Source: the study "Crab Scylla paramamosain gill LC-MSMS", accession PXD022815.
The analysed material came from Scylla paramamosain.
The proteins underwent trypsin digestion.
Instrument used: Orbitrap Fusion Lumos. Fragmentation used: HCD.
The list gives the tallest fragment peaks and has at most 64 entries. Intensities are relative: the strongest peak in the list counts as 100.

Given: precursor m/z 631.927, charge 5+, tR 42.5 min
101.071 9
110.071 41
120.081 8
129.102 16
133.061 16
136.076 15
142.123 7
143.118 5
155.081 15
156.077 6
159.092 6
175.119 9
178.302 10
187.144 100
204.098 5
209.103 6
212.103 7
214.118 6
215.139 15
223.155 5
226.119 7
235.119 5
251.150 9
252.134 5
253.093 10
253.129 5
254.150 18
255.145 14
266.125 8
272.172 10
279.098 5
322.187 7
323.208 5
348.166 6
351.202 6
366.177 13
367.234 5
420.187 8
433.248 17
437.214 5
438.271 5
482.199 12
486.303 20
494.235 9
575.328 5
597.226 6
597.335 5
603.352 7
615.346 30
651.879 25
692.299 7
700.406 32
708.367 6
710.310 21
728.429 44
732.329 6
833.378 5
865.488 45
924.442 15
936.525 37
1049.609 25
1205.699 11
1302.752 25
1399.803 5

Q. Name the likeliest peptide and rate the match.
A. TILDHQTDPNNKYDTPPGVLAHLETLPR
Probability correct: 99%

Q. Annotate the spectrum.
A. [(187.144, "a2"), (865.488, "y7"), (728.429, "y6"), (110.071, "H immonium"), (936.525, "y8"), (700.406, "y13(2+)"), (615.346, "y5"), (1302.752, "y12"), (1049.609, "y9"), (651.879, "y12(2+)"), (486.303, "y4"), (254.150, "internal-PGV"), (433.248, "y7(2+)"), (924.442, "b8"), (215.139, "b2"), (136.076, "Y immonium"), (155.081, "internal-PG"), (255.145, "y2-NH3"), (366.177, "internal-LDH"), (482.199, "internal-DHQT"), (1205.699, "y11"), (253.093, "internal-DH"), (272.172, "y2"), (175.119, "y1"), (101.071, "Q immonium"), (494.235, "internal-LDHQ"), (251.150, "internal-HL"), (266.125, "internal-HQ"), (603.352, "y11(2+)"), (212.103, "internal-PN"), (322.187, "internal-LAH"), (351.202, "internal-PPGV"), (209.103, "internal-AH"), (708.367, "b6"), (732.329, "internal-PNNKYD"), (367.234, "internal-PGVL"), (223.155, "internal-HL-CO"), (575.328, "internal-PGVLAH"), (252.134, "internal-PPG"), (597.335, "y5-H2O"), (279.098, "internal-YD"), (1399.803, "y13"), (438.271, "internal-PGVLA")]

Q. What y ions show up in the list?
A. y1, y2, y4, y5, y6, y7, y8, y9, y11, y12 and y13.

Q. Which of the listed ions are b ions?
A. b2, b6 and b8.

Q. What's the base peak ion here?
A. The peak at m/z 187.144 is a2: the first 2 residues (TI), charge 1+, minus CO.

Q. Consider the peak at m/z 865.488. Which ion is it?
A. It is y7 at m/z 865.488: the last 7 residues (HLETLPR), charge 1+.